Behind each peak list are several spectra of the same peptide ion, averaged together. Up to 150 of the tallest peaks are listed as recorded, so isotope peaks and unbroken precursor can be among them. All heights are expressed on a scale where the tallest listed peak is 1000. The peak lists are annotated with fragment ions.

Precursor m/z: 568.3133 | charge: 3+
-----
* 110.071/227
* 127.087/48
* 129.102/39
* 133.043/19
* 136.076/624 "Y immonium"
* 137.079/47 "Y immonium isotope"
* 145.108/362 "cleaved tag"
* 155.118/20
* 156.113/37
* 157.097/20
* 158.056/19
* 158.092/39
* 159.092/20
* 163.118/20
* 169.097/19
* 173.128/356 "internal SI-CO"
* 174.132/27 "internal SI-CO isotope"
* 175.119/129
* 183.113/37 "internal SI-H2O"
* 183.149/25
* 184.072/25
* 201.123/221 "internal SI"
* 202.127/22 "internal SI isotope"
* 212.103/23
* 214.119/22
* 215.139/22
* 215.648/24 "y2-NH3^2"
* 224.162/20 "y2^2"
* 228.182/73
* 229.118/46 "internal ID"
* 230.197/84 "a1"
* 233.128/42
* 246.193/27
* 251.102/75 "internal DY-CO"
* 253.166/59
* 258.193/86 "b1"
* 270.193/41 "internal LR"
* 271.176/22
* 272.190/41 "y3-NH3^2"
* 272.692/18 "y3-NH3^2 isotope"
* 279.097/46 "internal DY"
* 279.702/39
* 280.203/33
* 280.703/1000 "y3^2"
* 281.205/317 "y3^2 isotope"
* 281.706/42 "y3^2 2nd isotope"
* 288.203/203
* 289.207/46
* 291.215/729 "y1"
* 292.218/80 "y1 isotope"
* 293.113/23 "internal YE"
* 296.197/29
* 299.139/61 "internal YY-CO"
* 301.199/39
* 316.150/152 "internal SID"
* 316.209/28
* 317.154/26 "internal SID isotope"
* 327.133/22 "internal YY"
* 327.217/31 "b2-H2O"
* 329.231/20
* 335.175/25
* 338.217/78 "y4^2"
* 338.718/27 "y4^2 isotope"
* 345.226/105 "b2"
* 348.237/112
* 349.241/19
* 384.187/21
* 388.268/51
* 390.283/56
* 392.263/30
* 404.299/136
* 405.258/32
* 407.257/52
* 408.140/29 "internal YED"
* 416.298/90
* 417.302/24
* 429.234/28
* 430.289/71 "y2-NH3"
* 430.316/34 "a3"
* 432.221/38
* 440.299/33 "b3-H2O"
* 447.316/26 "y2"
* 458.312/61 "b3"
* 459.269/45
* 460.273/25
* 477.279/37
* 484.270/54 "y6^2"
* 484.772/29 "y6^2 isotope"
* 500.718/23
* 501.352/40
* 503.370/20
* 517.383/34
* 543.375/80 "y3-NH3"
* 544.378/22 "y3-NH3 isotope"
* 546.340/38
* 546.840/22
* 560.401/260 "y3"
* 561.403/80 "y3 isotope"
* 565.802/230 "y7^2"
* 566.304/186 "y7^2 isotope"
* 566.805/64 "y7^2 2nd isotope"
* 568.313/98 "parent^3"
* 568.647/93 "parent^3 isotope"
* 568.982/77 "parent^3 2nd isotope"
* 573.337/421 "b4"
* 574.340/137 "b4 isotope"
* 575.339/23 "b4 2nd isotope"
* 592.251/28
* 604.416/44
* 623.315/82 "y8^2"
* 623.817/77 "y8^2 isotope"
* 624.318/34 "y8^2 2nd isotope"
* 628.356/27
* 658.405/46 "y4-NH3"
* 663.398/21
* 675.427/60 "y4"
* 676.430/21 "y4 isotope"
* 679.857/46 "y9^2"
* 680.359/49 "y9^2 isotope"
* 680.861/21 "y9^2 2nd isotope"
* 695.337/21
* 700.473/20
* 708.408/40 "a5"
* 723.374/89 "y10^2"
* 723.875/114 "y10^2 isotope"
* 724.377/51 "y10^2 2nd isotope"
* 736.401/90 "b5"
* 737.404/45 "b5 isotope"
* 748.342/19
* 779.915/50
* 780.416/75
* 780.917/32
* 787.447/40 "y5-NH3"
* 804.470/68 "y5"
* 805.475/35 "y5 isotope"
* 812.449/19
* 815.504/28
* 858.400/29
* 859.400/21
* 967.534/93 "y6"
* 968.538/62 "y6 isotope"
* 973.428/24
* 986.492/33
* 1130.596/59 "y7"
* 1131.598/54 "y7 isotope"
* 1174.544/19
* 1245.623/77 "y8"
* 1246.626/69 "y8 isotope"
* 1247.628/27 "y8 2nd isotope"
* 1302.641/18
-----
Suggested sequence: (itraq4)-LSIDYYEDLRK(itraq4)
How sure: confident, 99%
Modified residues: an iTRAQ 4-plex tag on the N-terminus and an iTRAQ 4-plex tag on K11 | Chemical formula: C72[13C]6H123N17[15N]2O23 | Calculated mass: 1701.9181 Da | Matched intensity: 74% | Cleavages seen: 10 of 10 | Stretches of unproven order: none

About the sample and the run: Derived from Plasmodium falciparum. Fragmented by HCD.